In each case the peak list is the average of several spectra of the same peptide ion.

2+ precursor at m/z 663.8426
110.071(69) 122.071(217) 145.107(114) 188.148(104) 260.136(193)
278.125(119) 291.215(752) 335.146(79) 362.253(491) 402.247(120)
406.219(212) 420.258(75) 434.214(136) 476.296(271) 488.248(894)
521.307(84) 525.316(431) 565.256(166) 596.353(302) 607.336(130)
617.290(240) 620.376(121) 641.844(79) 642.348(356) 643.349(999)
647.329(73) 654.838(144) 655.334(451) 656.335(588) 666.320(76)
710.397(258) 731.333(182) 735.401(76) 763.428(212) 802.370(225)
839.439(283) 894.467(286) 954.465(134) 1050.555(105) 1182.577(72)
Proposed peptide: [iTRAQ4plex]-DIDENAYAK[iTRAQ4plex]
Match probability: 99%
Monoisotopic mass: 1325.6707 Da
Explained intensity: 51%
Cleavages seen: 8 of 8
Order not shown by the fragments: none
Assignments: 488.248 b3; 291.215 y1; 362.253 y2; 655.334 precursor-NH3^2+; 525.316 y3; 596.353 y4; 839.439 y6; 710.397 y5; 617.290 b4; 802.370 b6; 260.136 b1; 731.333 b5; 654.838 precursor-H2O^2+; 954.465 y7; 145.107 tag ion

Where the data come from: Sample from Plasmodium falciparum. Precursor fragmentation: HCD.